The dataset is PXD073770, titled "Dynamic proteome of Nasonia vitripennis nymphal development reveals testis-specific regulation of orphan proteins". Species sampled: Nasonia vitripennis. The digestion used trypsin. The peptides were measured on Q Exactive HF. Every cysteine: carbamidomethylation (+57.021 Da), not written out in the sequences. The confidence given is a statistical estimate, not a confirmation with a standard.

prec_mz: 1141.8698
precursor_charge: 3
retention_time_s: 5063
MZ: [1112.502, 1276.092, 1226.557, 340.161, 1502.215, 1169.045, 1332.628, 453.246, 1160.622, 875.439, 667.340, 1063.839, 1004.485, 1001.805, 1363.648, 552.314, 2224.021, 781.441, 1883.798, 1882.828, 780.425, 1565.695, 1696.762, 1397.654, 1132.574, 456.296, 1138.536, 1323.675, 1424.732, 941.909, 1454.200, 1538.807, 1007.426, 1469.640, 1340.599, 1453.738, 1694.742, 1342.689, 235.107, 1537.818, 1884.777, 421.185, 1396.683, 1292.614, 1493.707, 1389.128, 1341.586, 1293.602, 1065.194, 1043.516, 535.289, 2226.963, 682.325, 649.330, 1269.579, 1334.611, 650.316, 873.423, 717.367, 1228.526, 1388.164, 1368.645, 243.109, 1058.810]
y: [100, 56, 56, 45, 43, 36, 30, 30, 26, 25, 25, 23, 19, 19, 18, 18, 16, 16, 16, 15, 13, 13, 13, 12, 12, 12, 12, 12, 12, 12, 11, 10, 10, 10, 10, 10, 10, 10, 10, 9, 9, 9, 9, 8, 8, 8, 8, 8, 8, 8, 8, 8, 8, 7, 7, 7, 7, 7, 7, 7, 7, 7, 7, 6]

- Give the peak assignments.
  456.296 = y4 | 717.367 = y6 +TC | 875.439 = y8 +GT | 1004.485 = y9 +E | 1132.574 = y10 +K | 1292.614 = y11 +C | 1363.648 = y12 +A | 682.325 = y12++ | 1565.695 = y14 +SD | 1694.742 = y15 +E | 1882.828 = y17 +GM | 941.909 = y17++ | 1007.426 = y18++ +M | 2224.021 = y20 +PL | 1112.502 = y20++ | 1169.045 = y21++ +L | 1226.557 = y22++ +D | 1276.092 = y23++ +V | 1332.628 = y24++ +L | 1396.683 = y25++ +Q | 1502.215 = y27++ +PN | 1001.805 = y27+++ | 1063.839 = y28+++ +W | 235.107 = b2 +AY | 421.185 = b3 +W | 873.423 = b7 | 1388.164 = y25-NH3++ | 1493.707 = y27-NH3++ | 243.109 = int NQ | 340.161 = int PNQ | 453.246 = int PNQL | 552.314 = int PNQLV | 667.340 = int PNQLVD

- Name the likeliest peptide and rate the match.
  AYWPNQLVDLPLMGMESDACKEGTTCPLAR
Reliability: confident, 99%